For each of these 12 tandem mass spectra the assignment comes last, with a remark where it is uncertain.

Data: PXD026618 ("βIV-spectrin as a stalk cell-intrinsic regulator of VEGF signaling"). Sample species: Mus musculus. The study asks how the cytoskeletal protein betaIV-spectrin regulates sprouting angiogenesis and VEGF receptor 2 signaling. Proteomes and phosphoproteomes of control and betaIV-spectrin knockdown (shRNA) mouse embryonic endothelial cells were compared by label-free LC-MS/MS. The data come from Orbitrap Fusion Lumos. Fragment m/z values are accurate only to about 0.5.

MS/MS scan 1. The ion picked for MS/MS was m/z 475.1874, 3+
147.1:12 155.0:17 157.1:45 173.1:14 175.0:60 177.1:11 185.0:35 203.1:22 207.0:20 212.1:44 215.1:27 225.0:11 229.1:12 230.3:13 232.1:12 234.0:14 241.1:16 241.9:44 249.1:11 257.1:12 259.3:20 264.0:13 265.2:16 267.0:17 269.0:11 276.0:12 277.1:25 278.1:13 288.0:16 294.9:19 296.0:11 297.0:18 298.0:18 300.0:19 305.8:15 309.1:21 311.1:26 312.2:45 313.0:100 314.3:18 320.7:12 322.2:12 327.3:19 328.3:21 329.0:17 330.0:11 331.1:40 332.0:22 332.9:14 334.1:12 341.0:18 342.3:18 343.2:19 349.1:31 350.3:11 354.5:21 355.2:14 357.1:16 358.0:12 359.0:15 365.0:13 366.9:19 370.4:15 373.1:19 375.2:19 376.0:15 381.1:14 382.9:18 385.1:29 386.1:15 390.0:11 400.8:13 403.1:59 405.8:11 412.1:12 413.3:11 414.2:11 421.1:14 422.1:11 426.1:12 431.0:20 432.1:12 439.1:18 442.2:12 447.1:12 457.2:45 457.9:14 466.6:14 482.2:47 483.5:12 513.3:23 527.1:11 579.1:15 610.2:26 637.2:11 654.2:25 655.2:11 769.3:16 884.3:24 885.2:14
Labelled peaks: y2 +HR 312.2; y4 +GI 482.2; y6 +GD 654.2; y7 +D 769.3; y7++ 385.1; y8 +D 884.3; b2 +SD 203.1; y1-H2O 157.1; b2-H2O 185.0; b5-H3PO4 442.2; y1 or a2 175.0; y4++ or b3-H2O 241.9; y8 M+1 885.2
Ranked matches:
- SDGS[Phospho]LDDGDGIHR - more likely than not, 65%
- S[Phospho]DGSLDDGDGIHR - less likely, 30%
The doubt is over which residue is modified.

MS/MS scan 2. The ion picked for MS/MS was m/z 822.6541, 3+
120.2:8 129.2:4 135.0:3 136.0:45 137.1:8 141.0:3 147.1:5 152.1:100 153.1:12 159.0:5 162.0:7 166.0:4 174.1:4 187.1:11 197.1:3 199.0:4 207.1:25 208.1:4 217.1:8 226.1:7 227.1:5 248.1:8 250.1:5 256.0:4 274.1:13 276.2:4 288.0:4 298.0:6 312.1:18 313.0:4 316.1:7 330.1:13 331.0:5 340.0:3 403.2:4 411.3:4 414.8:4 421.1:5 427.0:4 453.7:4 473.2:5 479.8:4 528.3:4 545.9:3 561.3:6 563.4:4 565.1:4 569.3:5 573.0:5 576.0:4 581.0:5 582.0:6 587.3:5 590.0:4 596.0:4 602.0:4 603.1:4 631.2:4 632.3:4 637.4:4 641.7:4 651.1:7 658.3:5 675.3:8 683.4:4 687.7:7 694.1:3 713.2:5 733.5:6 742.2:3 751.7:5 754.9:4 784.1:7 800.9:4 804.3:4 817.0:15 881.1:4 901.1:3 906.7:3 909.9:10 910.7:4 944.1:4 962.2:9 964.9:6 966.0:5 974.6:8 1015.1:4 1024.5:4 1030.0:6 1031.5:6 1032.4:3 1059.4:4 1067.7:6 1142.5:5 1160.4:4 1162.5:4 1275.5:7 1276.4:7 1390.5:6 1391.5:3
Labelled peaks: y1 +K 147.1; y2 +E 276.2; y4 +RE 561.3; y5 +N 675.3; y6 +E 804.3; y8 +GT 962.2; b4 421.1; y16-H3PO4++ 909.9; b2-H2O 217.1; b3-H2O 274.1; a2 207.1
Ranked matches:
- FSGEEGEIEDDES[Phospho]GTENREEK - more likely than not, 75%
- FSGEEGEIEDDESGT[Phospho]ENREEK - less likely, 25%
The doubt is over which residue is modified.

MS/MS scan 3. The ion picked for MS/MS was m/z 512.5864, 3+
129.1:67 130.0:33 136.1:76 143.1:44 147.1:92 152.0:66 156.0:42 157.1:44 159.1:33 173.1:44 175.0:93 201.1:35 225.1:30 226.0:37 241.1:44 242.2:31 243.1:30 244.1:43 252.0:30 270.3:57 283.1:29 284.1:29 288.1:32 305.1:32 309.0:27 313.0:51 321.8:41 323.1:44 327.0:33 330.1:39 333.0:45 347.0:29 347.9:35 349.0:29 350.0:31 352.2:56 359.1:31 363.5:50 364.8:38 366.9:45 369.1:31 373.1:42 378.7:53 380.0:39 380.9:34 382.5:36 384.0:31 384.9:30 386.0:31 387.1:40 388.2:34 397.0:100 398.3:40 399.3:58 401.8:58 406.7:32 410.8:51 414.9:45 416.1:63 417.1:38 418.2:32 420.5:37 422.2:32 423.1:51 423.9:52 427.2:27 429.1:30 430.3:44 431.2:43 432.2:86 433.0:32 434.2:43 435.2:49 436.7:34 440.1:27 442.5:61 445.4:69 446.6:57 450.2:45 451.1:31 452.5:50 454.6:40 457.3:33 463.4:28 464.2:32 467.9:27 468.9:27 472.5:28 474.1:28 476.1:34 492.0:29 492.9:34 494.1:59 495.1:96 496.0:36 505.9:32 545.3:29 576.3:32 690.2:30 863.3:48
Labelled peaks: b2 +SS 175.0; y11-H3PO4++ 545.3; y1 or a2 147.1
Ranked matches:
- SSSSLLAS[Phospho]PSHIAAK - more likely than not, 80%
- SSSSLLASPS[Phospho]HIAAK - less likely, 20%
The doubt is over which residue is modified.

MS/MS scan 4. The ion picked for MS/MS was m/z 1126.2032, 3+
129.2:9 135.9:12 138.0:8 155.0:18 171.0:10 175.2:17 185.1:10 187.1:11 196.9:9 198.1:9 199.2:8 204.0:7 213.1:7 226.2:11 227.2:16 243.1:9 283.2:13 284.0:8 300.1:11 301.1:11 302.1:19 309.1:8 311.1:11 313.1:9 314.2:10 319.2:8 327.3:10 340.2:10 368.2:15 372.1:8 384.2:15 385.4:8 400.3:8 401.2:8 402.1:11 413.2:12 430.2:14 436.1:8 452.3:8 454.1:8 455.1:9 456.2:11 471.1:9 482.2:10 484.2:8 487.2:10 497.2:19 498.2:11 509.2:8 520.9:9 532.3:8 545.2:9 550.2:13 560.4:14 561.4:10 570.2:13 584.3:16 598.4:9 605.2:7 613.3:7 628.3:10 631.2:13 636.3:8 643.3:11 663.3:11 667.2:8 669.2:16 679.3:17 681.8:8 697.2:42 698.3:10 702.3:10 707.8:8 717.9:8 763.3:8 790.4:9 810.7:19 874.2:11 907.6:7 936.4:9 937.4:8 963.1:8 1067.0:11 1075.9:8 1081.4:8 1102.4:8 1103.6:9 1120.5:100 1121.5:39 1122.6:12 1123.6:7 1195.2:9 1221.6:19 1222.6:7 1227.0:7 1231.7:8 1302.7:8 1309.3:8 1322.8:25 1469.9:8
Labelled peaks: nothing assigned
Ranked matches: none found

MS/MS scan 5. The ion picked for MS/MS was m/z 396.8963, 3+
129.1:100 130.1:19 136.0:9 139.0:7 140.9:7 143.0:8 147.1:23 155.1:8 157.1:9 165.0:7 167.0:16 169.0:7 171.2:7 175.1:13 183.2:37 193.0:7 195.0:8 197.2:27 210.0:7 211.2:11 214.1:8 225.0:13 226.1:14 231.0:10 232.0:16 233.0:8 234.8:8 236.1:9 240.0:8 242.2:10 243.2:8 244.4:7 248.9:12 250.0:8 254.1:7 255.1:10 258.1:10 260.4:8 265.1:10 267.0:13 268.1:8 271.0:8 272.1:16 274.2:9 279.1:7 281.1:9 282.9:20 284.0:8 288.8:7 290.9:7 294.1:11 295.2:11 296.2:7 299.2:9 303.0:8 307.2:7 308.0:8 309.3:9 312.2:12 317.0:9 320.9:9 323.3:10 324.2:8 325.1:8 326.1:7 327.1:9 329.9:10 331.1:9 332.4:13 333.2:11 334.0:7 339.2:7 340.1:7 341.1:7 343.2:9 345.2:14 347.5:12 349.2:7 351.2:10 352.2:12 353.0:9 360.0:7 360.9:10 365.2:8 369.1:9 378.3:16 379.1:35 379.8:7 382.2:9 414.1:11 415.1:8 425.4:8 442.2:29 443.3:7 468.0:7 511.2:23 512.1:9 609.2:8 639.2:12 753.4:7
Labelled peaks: y1 +K 147.1; y3 +PT 345.2; y5 +PS[Phospho] 609.2; b2 +KI 242.2; b5++ +PLK 290.9; y1-H2O 129.1
Ranked matches:
- KIPLKPS[Phospho]PTK - almost certain, 98%

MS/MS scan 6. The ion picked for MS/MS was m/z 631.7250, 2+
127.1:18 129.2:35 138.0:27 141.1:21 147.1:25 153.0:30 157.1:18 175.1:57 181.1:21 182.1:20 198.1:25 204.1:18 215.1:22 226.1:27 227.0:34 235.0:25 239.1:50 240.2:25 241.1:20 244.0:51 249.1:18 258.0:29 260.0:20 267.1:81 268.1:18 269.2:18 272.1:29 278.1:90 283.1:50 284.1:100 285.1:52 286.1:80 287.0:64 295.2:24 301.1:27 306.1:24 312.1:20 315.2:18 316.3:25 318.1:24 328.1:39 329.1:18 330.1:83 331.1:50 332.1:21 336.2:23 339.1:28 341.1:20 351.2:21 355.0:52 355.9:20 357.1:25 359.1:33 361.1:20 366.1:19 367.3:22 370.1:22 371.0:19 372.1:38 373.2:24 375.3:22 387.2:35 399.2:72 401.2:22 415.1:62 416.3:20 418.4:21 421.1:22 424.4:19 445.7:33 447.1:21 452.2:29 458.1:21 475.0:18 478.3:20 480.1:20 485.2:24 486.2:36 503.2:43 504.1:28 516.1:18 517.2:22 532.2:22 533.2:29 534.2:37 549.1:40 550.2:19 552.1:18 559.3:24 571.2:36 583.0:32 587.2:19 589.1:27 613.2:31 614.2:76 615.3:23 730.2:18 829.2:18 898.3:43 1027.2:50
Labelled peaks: y1 +R 175.1; y2 +H 312.1; y3 +S 399.2; y5 +GD 571.2; y5++ 286.1; y7 +EE 829.2; y7++ 415.1; b2 +HE 267.1; y1-H2O 157.1; y2-NH3 295.2; y8-H3PO4 898.3; b2-H2O 249.1; b3-H3PO4 336.2; a2 239.1; parent-H3PO4++ 583.0
Ranked matches:
- HES[Phospho]EEGDSHR - almost certain, 99%

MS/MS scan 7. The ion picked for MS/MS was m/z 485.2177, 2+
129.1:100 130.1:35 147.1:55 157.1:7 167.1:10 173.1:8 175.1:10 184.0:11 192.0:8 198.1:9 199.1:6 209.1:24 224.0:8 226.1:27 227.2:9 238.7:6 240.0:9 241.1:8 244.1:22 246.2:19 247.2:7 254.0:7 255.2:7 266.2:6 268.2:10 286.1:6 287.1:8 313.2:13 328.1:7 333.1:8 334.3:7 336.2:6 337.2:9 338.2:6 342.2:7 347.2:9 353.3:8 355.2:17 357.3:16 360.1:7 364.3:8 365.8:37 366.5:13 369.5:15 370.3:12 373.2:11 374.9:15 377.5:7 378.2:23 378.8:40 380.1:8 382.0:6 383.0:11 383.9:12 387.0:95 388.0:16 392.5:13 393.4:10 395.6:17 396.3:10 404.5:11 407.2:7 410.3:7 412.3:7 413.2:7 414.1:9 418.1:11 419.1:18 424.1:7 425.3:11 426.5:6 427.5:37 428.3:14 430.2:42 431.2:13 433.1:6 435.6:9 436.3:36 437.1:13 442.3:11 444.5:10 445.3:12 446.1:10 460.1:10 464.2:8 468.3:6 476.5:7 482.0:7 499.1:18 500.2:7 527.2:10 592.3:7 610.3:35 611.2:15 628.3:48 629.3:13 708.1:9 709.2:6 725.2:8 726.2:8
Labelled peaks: y1 +K 147.1; y2 +V 246.2; y3 +S 333.1; y4 +P 430.2; y6 +ES[Phospho] 726.2; y7++ +K 427.5; b2 +DK 244.1; b3 +E 373.2; y1-H2O 129.1; y4-NH3 413.2; y5-H3PO4 499.1; y6-H3PO4 628.3; y7-H3PO4++ 378.8; b2-H2O 226.1; b3-H2O 355.2; b4-H3PO4 442.3; b7-H3PO4 725.2; parent-H3PO4++ 436.3; y4 M+1 431.2; y5-H3PO4 M+1 500.2; y6-H3PO4 M+1 629.3
Ranked matches:
- DKES[Phospho]PSVK - highly likely, 95%

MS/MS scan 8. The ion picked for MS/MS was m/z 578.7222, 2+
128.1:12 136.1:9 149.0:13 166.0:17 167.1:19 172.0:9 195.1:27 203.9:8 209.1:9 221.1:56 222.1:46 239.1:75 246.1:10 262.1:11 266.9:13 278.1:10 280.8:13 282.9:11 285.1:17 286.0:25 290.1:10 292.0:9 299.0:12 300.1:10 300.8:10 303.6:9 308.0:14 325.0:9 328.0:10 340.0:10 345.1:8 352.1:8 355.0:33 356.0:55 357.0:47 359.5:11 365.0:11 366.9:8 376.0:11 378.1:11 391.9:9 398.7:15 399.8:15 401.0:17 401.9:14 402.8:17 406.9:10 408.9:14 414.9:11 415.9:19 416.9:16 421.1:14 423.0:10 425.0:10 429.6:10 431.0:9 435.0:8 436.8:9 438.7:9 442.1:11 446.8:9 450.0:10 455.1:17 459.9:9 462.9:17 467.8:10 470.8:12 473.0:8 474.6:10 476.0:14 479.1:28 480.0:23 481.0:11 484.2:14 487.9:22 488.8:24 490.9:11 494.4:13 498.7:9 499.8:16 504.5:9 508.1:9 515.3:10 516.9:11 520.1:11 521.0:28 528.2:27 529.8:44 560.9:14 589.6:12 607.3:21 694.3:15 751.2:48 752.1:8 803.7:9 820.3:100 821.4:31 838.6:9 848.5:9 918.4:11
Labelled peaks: y2 +SR 262.1; y6 520.1; y7 +S 607.3; y8 +S 694.3; y9 +G 751.2; b2 +TH 239.1; y10-H3PO4 820.3; b2-H2O 221.1; b3-H3PO4 308.0; b4-H3PO4 365.0; a3 378.1; parent-H3PO4++ 529.8; y9 M+1 752.1; y10-H3PO4 M+1 821.4
Ranked matches:
- THS[Phospho]GSSGGSGSR - almost certain, 98%

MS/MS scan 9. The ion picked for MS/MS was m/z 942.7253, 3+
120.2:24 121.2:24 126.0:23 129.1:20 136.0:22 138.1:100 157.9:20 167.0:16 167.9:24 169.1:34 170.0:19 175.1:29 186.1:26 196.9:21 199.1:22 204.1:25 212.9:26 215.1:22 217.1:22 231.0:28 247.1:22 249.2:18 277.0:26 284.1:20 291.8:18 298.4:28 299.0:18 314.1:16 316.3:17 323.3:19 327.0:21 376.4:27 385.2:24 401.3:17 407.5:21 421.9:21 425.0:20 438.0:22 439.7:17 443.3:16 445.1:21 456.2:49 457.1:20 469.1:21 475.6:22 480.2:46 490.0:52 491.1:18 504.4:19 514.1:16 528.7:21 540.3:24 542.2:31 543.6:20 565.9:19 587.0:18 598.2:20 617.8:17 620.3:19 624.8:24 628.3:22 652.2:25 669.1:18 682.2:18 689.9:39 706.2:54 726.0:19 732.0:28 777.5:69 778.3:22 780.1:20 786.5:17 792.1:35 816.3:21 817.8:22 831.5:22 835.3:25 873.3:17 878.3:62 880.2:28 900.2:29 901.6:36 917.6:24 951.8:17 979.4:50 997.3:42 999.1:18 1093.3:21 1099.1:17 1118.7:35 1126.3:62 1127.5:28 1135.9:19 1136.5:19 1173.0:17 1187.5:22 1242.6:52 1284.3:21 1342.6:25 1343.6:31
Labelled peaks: y1 +R 175.1; y3 +WE 490.0; y5 +SE 706.2; y6 +A 777.5; y7 +T 878.3; y7++ 439.7; y8 +T 979.4; y9 +F 1126.3; b4 425.0; b7 +EPE 780.1; b11 1242.6; b4-H3PO4 327.0; b5-H3PO4 456.2; b7-H3PO4 682.2; b10-H3PO4 997.3; y11 or y22++ 1342.6; imm F 120.2; b5-H3PO4 M+1 457.1; y3 M+1 491.1; y9 M+1 1127.5
Ranked matches:
- AADS[Phospho]EPESEVFEITDFTTASEWER - highly likely, 90%
- AADSEPES[Phospho]EVFEITDFTTASEWER - less likely, 10%
The doubt is over which residue is modified.

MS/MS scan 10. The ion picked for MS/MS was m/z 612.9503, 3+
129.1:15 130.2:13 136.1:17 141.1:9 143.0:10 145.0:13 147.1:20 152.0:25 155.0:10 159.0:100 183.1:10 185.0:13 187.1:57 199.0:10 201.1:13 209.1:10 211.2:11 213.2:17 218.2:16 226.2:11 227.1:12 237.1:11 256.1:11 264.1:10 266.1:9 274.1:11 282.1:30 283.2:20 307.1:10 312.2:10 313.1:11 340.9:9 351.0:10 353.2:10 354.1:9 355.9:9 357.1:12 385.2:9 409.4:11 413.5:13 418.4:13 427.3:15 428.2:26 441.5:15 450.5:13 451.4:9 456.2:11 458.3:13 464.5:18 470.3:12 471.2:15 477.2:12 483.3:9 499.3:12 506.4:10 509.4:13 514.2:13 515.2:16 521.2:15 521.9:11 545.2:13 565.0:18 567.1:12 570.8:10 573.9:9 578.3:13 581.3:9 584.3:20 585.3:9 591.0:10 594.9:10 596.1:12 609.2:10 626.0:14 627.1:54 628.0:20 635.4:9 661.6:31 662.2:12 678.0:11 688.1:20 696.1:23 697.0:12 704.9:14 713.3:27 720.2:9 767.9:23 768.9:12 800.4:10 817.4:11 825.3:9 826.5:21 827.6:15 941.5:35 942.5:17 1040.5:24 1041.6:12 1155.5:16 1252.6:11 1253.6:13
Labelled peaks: y1 +K 147.1; y2 +A 218.2; y4 +PL 428.2; y5 +R 584.3; y6 +E 713.3; y7 +L 826.5; y8 +D 941.5; y8++ 471.2; y9 +V 1040.5; y11 +PD 1252.6; b2 +DA 187.1; b3 +S 274.1; y2-NH3 201.1; y12-H3PO4++ 661.6; b6-H2O 567.1; a2 159.0; b4-H2O or y3-H2O 313.1; y10++ or b12-H3PO4++ 578.3; y11++ or b12++ 627.1; b14-H3PO4++ or y13-H3PO4++ 704.9; y10 or b12-H3PO4 1155.5; y5 M+1 585.3; y7 M+1 827.6; y8 M+1 942.5; y9 M+1 1041.6
Ranked matches:
- DASGSS[Phospho]PDVDLERPLAK - highly likely, 90%
- DAS[Phospho]GSSPDVDLERPLAK - less likely, 5%
The doubt is over which residue is modified.

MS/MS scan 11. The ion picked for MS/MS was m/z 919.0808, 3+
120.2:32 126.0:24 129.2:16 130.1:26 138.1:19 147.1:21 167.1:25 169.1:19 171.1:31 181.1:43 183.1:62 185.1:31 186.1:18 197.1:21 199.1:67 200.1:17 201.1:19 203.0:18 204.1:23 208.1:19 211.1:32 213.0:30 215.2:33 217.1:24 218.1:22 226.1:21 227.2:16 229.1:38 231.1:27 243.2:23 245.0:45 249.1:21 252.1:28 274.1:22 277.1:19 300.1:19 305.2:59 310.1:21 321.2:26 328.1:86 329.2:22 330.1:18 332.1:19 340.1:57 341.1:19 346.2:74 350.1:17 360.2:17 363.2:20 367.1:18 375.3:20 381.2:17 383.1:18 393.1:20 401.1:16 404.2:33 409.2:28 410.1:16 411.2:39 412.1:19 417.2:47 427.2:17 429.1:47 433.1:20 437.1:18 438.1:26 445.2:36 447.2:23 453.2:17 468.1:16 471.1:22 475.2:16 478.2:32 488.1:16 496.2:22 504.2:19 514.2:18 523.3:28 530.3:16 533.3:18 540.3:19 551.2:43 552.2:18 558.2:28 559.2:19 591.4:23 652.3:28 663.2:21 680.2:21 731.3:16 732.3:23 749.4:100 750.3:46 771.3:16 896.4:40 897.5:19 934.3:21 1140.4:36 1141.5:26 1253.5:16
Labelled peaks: y1 +K 147.1; y2 +A 218.1; y3 +S 305.2; y4 +V 404.2; y5 +F 551.2; y6 +T 652.3; y7 +P 749.4; y7++ 375.3; y8 +F 896.4; y10 +DE 1140.4; y11 +I 1253.5; b2 +ES 217.1; b3 +E 346.2; b4 +T 447.2; y2-NH3 201.1; y5-H2O 533.3; b3-H2O 328.1; b4-H2O 429.1; b6-H2O 663.2; y5 M+1 552.2; y7 M+1 750.3; y8 M+1 897.5; y10 M+1 1141.5
Ranked matches:
- ESETFSDSS[Phospho]PIEIIDEFPTFVSAK - more likely than not, 65%
- ESETFSDS[Phospho]SPIEIIDEFPTFVSAK - less likely, 20%
- ESETFS[Phospho]DSSPIEIIDEFPTFVSAK - less likely, 15%
The doubt is over which residue is modified.

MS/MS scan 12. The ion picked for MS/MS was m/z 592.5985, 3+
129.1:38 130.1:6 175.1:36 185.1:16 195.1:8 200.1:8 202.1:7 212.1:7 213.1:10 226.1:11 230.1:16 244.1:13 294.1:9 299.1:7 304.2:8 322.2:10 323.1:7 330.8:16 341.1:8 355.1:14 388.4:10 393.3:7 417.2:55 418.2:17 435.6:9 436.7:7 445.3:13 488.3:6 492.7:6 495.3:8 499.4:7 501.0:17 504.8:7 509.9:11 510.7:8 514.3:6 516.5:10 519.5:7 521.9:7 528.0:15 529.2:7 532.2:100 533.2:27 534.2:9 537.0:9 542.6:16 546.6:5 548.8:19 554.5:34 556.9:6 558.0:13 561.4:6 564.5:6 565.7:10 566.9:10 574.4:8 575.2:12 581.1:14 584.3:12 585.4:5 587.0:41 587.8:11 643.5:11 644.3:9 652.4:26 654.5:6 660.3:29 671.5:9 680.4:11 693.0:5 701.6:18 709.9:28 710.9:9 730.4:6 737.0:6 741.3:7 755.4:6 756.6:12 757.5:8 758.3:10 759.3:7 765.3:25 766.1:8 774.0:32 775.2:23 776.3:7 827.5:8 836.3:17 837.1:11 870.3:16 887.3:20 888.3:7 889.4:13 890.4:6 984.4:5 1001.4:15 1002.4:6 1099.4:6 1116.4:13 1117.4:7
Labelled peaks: y1 +R 175.1; y2 +E 304.2; y3 +I 417.2; y4 +Y[Phospho] 660.3; y4++ 330.8; y6 +NN[Deamidated] 889.4; y6++ 445.3; y8++ +M[Oxidation]L 575.2; b2 +QP 226.1; b7 774.0; b8 +L 887.3; b9 +N 1001.4; b10 +N[Deamidated] 1116.4; b11++ +Y[Phospho] 680.4; b10-NH3 1099.4; y3 M+1 418.2; b8 M+1 888.3; y6 M+1 890.4; b10 M+1 1117.4
Ranked matches:
- QPLSNSM[Oxidation]LNN[Deamidated]Y[Phospho]IER - more likely than not, 70%
- QPLSN[Deamidated]SM[Oxidation]LNNY[Phospho]IER - less likely, 10%
- DNQDREENDKDLER - less likely, 5%